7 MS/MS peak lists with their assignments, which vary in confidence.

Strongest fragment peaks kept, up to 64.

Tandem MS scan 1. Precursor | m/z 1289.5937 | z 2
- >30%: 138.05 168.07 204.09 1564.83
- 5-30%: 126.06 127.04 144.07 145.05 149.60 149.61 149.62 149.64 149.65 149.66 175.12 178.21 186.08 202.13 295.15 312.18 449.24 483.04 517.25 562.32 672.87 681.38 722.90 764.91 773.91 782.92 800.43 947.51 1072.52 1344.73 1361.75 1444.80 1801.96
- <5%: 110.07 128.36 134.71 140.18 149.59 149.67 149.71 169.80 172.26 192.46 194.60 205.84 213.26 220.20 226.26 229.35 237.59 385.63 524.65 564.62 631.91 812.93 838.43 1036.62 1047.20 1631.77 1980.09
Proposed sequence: [+144.1021]-GVN[+1216.4229]GSQLLHHR
How sure: highly likely, 90%
Mods: an iTRAQ 4-plex tag on the N-terminus and an N-glycan of composition HexNAc2Hex5 on N3; Molecular formula: C101[13C]3H172N23[15N]O51; Error: +2.1 ppm; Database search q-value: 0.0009; Residues whose order the peaks leave open: V2-N3, G4-L7
Fragment ions: 110.07 (immonium H), 138.05 (oxonium HexNAc fragment), 144.07 (oxonium HexNAc fragment), 168.07 (oxonium HexNAc-2H2O), 175.12 (y1), 186.08 (oxonium HexNAc-H2O), 202.13 (b1), 204.09 (oxonium HexNAc), 295.15 (y2-NH3), 312.18 (y2), 449.24 (y3), 562.32 (y4), 681.38 (Y0^2), 782.92 (Y1^2), 800.43 (b7), 947.51 (y8), 1361.75 (Y0), 1564.83 (Y1)

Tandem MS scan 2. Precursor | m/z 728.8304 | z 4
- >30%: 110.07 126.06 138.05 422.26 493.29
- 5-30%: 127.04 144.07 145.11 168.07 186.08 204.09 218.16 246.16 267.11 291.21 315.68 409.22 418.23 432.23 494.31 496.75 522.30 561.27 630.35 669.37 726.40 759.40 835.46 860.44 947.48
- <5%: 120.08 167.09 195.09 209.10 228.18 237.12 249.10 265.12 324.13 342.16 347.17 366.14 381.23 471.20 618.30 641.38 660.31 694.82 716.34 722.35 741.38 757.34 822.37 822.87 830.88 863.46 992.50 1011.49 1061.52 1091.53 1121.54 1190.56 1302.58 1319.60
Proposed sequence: no reliable match

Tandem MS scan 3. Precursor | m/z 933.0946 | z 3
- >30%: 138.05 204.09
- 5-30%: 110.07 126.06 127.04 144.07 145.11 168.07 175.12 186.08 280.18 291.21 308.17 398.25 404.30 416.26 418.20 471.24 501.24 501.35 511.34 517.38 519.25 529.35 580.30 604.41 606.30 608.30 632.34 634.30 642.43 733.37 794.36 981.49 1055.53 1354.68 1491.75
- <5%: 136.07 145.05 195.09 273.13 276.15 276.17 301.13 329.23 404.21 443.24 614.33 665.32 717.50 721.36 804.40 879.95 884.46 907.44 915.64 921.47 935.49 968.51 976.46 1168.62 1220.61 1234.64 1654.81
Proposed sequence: [+144.1021]-YYHGELSYLNVTR carrying about 1038 Da of N-glycan of unsettled composition
How sure: highly likely, 90%
Fragment ions: 110.07 (immonium H), 136.07 (immonium Y), 138.05 (oxonium HexNAc fragment), 144.07 (oxonium HexNAc fragment), 145.11 (tag ion), 168.07 (oxonium HexNAc-2H2O), 175.12 (y1), 186.08 (oxonium HexNAc-H2O), 195.09 (internal HG), 204.09 (oxonium HexNAc), 273.13 (internal YH-CO), 276.17 (y2), 280.18 (a1), 301.13 (internal YH), 308.17 (b1), 443.24 (a2), 471.24 (b2), 580.30 (a3), 608.30 (b3), 665.32 (b4), 733.37 (b11-H2O^2), 794.36 (b5), 879.95 (Y0^2), 907.44 (b6), 976.46 (b7-H2O), 981.49 (Y1^2)

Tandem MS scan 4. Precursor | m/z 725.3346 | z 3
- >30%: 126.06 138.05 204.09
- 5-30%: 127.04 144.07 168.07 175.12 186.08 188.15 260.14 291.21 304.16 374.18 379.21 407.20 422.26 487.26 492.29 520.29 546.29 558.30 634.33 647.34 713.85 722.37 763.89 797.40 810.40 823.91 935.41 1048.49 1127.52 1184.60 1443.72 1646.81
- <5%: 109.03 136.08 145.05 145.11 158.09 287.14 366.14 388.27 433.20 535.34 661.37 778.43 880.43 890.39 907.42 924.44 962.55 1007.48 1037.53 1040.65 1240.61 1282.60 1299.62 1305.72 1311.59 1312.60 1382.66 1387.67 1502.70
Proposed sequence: [+144.1021]-DFLN[+730.2644]YTLEER
How sure: highly likely, 90%
Mods: an iTRAQ 4-plex tag on the N-terminus and an N-glycan of composition HexNAc2Hex2 on N4; Molecular formula: C90[13C]3H144N17[15N]O41; Error: +0.6 ppm; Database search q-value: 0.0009; Residues whose order the peaks leave open: none
Fragment ions: 136.08 (immonium Y), 138.05 (oxonium HexNAc fragment), 144.07 (oxonium HexNAc fragment), 145.11 (tag ion), 158.09 (y1-NH3), 168.07 (oxonium HexNAc-2H2O), 175.12 (y1), 186.08 (oxonium HexNAc-H2O), 204.09 (oxonium HexNAc), 260.14 (b1), 287.14 (y2-NH3), 304.16 (y2), 366.14 (oxonium HexHexNAc), 379.21 (a2), 407.20 (b2), 433.20 (y3), 492.29 (a3), 520.29 (b3), 546.29 (y4), 634.33 (b4), 647.34 (y5), 722.37 (Y0^2), 797.40 (b5), 810.40 (y6), 823.91 (Y1^2), 880.43 (b6-H2O), 907.42 (y7-NH3), 924.44 (y7), 1037.53 (y8), 1184.60 (y9), 1443.72 (Y0), 1646.81 (Y1)

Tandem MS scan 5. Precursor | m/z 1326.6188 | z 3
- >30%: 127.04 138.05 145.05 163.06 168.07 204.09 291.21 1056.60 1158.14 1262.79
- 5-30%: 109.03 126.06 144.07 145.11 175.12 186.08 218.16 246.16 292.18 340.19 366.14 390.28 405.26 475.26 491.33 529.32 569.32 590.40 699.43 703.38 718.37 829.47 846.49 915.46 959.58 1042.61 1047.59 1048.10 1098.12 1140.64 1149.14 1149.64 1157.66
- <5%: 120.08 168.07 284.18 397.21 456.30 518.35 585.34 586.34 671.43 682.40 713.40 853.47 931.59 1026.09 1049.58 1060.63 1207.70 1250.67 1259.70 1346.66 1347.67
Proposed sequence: [+144.1021]-RVEGLFLTFSGGN[+1864.6342]VTVK[+144.1021] isolated at M+1
How sure: highly likely, 90%
Mods: an iTRAQ 4-plex tag on the N-terminus, an N-glycan of composition HexNAc2Hex9 on N13 and an iTRAQ 4-plex tag on K17; Molecular formula: C161[13C]6H274N26[15N]2O81; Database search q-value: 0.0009; Residues whose order the peaks leave open: R1-E3, S10-N13
Fragment ions: 120.08 (immonium F), 138.05 (oxonium HexNAc fragment), 144.07 (oxonium HexNAc fragment), 145.11 (tag ion), 168.07 (oxonium HexNAc-2H2O), 186.08 (oxonium HexNAc-H2O), 204.09 (oxonium HexNAc), 291.21 (y1), 366.14 (oxonium HexHexNAc), 390.28 (y2), 491.33 (y3), 529.32 (b3), 569.32 (b4-NH3), 586.34 (b4), 590.40 (y4), 671.43 (a5), 682.40 (b5-NH3), 699.43 (b5), 829.47 (b6-NH3), 846.49 (b6), 931.59 (a7), 959.58 (b7), 1042.61 (b8-H2O), 1056.60 (Y0^2), 1060.63 (b8), 1158.14 (Y1^2), 1207.70 (b9), 1259.70 (Y2^2)

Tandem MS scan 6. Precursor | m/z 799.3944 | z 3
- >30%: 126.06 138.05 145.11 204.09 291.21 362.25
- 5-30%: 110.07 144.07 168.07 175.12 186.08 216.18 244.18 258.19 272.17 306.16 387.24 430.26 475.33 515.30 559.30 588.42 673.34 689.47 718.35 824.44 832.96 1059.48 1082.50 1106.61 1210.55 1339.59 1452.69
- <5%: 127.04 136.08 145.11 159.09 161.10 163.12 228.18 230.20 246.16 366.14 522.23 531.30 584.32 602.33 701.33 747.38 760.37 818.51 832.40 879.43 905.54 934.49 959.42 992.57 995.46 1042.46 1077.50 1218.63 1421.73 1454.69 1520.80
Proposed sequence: [+144.1021]-VWEN[+730.2644]SSETLIAK[+144.1021] isolated at M+1
How sure: highly likely, 90%
Mods: an iTRAQ 4-plex tag on the N-terminus, an N-glycan of composition HexNAc2Hex2 on N4 and an iTRAQ 4-plex tag on K12; Molecular formula: C97[13C]6H167N19[15N]2O43; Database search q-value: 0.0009; Residues whose order the peaks leave open: none
Fragment ions: 138.05 (oxonium HexNAc fragment), 144.07 (oxonium HexNAc fragment), 145.11 (tag ion), 159.09 (immonium W), 168.07 (oxonium HexNAc-2H2O), 186.08 (oxonium HexNAc-H2O), 204.09 (oxonium HexNAc), 216.18 (a1), 244.18 (b1), 291.21 (y1), 362.25 (y2), 366.14 (oxonium HexHexNAc), 430.26 (b2), 475.33 (y3), 531.30 (a3), 559.30 (b3), 588.42 (y4), 673.34 (b4), 689.47 (y5), 760.37 (b5), 818.51 (y6), 832.96 (Y0^2), 905.54 (y7), 934.49 (Y1^2), 959.42 (b7-NH3), 992.57 (y8), 1059.48 (b8-H2O), 1077.50 (b8), 1106.61 (y9), 1218.63 (y10-NH3), 1421.73 (y11)

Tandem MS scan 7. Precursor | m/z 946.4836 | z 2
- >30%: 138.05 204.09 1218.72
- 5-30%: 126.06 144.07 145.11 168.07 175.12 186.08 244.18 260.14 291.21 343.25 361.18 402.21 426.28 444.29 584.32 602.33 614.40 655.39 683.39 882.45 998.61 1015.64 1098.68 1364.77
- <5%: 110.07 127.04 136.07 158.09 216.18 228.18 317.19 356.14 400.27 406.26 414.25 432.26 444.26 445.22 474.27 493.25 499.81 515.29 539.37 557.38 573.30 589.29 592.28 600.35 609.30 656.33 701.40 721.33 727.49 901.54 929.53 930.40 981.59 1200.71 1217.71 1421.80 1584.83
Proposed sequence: [+144.1021]-VVTLGLN[+876.3223]R
How sure: highly likely, 90%
Mods: an iTRAQ 4-plex tag on the N-terminus and an N-glycan of composition HexNAc2Hex2Fuc1 on N7; Molecular formula: C76[13C]3H138N15[15N]O36; Error: -0.2 ppm; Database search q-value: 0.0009; Residues whose order the peaks leave open: none
Fragment ions: 138.05 (oxonium HexNAc fragment), 144.07 (oxonium HexNAc fragment), 145.11 (tag ion), 158.09 (y1-NH3), 168.07 (oxonium HexNAc-2H2O), 175.12 (y1), 186.08 (oxonium HexNAc-H2O), 204.09 (oxonium HexNAc), 216.18 (a1), 244.18 (b1), 343.25 (b2), 426.28 (b3-H2O), 444.29 (b3), 539.37 (b4-H2O), 557.38 (b4), 614.40 (b5), 655.39 (y6-H2O), 727.49 (b6), 1015.64 (Y0), 1218.72 (Y1), 1364.77 (Y1+Fuc), 1421.80 (Y2)

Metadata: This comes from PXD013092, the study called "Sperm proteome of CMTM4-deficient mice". The analysed material came from Mus musculus. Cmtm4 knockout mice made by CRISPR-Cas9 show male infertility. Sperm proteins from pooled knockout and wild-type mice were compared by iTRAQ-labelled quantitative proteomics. Sample details: material: sperm; itraq mix: Cmtm4 knockout and wild type. Protease: trypsin. Spectrometer: Q Exactive.